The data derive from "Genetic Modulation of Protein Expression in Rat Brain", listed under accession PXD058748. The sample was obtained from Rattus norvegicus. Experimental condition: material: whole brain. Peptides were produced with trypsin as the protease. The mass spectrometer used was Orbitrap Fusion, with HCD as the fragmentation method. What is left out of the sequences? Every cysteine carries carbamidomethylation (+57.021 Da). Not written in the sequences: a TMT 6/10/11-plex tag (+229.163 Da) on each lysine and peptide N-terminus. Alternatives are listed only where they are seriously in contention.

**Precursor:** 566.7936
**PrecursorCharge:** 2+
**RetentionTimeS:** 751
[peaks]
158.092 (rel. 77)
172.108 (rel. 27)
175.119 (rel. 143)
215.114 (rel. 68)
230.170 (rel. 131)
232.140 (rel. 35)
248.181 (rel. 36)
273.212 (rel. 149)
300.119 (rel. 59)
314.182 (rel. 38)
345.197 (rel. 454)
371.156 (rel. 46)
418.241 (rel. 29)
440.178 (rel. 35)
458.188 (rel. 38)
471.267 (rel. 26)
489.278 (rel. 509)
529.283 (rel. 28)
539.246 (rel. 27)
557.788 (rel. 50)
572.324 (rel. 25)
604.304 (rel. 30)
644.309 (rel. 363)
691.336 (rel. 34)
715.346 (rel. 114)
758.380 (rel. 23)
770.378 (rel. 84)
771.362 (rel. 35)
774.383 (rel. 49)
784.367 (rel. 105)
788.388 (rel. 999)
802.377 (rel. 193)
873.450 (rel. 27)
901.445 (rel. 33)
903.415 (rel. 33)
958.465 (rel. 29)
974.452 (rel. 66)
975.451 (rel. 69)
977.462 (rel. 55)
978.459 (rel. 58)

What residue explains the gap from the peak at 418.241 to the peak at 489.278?
The gap amounts to 71.037; the matching residue is alanine (A) at residue mass 71.037.

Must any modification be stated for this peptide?
No, none to report.

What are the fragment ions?
y(1)-NH3 (158.092) | y(1) (175.119) | y(2)-NH3 (215.114) | tag ion (230.170) | y(2) (232.140) | internal-PSD (300.119) | y(3)-NH3 (314.182) | b(1) (345.197) | internal-PSDA (371.156) | y(4) (418.241) | internal-PSDAS (458.188) | y(5)-H2O (471.267) | y(5) (489.278) | b(3) (529.283) | p-H2O++ (557.788) | y(6) (604.304) | b(4) (644.309) | y(7) (691.336) | b(5) (715.346) | y(8)-H2O (770.378) | y(8)-NH3 (771.362) | a(6) (774.383) | b(6)-H2O (784.367) | y(8) (788.388) | b(6) (802.377) | a(7) (873.450) | b(7) (901.445) | b(8) (958.465)

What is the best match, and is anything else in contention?
DPSDASVGR [99%]

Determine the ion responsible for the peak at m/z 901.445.
The signal at m/z 901.445 is annotated b(7): the first 7 residues (DPSDASV), charge 1+.